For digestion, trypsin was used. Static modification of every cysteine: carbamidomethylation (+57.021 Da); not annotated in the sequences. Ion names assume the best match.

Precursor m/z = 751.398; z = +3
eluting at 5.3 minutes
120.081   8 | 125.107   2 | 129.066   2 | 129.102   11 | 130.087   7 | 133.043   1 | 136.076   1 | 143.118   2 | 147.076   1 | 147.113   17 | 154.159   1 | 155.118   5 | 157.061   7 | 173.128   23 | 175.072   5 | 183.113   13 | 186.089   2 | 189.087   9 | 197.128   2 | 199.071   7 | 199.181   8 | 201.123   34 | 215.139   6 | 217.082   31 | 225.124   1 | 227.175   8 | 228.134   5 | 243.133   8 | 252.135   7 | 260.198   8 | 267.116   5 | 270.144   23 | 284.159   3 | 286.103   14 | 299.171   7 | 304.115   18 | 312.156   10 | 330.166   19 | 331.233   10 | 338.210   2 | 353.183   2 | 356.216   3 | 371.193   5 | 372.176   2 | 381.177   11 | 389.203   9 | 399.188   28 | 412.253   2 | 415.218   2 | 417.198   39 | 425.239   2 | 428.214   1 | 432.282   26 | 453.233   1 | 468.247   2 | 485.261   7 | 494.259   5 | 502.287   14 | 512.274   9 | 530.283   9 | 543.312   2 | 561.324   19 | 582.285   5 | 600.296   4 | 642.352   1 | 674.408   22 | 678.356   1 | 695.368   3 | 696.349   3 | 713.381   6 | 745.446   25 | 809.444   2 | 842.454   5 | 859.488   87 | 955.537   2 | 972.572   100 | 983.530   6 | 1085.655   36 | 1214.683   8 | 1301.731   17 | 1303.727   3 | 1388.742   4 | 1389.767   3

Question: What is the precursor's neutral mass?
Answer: Result 2251.172 Da; calc: (m/z − 1.00728) × 3.

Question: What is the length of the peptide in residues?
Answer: A total of 21 residues.

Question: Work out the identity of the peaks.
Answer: 147.11 y1 +K, 260.20 y2 +L, 331.23 y3 +A, 432.28 y4 +T, 561.32 y5 +E, 674.41 y6 +L, 745.45 y7 +A, 859.49 y8 +N, 972.57 y9 +L, 1085.66 y10 +I, 1301.73 y12 +SE, 129.10 y1-H2O, 130.09 y1-NH3, 543.31 y5-H2O, 842.45 y8-NH3, 955.54 y9-NH3, 147.08 internal SS-CO, 157.06 internal SS-H2O, 173.13 internal LS-CO, 175.07 internal SS, 183.11 internal LS-H2O, 186.09 internal NA, 189.09 internal SE-CO, 199.07 internal SE-H2O, 199.18 internal IL-CO, 201.12 internal LS, 215.14 internal EI-CO, 217.08 internal SE, 225.12 internal EI-H2O, 227.18 internal IL, 228.13 internal LN, 243.13 internal EI, 286.10 internal SSE-H2O, 299.17 internal LNA, 304.12 internal SSE, 312.16 internal SEI-H2O, 330.17 internal SEI, 338.21 internal EIL-H2O, 356.22 internal EIL, 412.25 internal ILNA, 415.22 internal ALET, 417.20 internal LSSE, 428.21 internal NALE, 120.08 F immonium

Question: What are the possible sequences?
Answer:
- GSETTFKLSSEILNALETALK, 90%

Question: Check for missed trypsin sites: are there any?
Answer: 1 in total, after K7.

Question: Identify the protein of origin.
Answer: Hydrogenase biosynthesis protein HydD (hydD, A0A0J8H6N2, Helicobacter pylori), residues 126 to 146; the same sequence is also encoded elsewhere (other genes: 2).

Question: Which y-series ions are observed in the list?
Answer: y1, y2, y3, y4, y5, y6, y7, y8, y9, y10 and y12.